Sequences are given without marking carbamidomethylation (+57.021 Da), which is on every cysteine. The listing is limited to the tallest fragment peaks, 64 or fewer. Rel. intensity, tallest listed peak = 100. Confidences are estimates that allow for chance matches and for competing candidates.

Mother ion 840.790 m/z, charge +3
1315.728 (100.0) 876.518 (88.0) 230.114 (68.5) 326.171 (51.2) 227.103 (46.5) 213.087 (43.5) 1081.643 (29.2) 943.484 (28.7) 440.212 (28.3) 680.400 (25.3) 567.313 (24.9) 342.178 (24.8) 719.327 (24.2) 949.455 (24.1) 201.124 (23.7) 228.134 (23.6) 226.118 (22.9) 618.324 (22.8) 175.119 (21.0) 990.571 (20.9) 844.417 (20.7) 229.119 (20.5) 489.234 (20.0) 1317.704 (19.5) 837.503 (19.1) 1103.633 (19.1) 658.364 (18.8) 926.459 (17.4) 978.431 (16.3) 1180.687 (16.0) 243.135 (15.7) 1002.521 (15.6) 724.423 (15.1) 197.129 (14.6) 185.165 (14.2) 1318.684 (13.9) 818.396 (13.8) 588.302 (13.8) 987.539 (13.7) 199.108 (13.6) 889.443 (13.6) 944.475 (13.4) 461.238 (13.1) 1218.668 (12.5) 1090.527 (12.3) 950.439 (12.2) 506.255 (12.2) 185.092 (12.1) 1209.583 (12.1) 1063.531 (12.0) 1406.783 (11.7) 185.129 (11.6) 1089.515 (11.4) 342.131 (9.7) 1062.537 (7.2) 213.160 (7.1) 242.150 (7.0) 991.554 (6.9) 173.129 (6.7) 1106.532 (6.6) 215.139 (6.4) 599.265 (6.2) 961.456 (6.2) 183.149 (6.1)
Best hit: LNNIYPEVYVPDLNPVISGYIK - high
Elemental formula: C119H182N26O34 | Protein match: Polypeptide N-acetylgalactosaminyltransferase 3 (GALNT3, Q14435) | Species: Homo sapiens | Observed mass: 2519.348 Da
Peak identities:
- 1315.73: y12
- 876.52: y8
- 326.17: internal-PEV
- 943.48: b8
- 440.21: internal-PDLN
- 680.40: y6
- 567.31: y5
- 342.18: b3
- 228.13: b2
- 618.32: b5
- 990.57: y9
- 844.42: b7
- 489.23: internal-YPEV
- 1103.63: y10
- 658.36: y12^2+
- 926.46: b8-17
- 588.30: internal-PEVYV
- 1218.67: y11
- 1090.53: b9-17 M+1
- 1089.52: b9-17

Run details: Organism: Homo sapiens. Conditions of this sample: strain: OVISE; material: cultured cells; genotype: ARID1A mutant with tet-inducible wild-type ARID1A; treatment: vehicle (DMSO); time: 96 h; medium: RPMI 1640 with 10% fetal calf serum. The fragments were produced by HCD.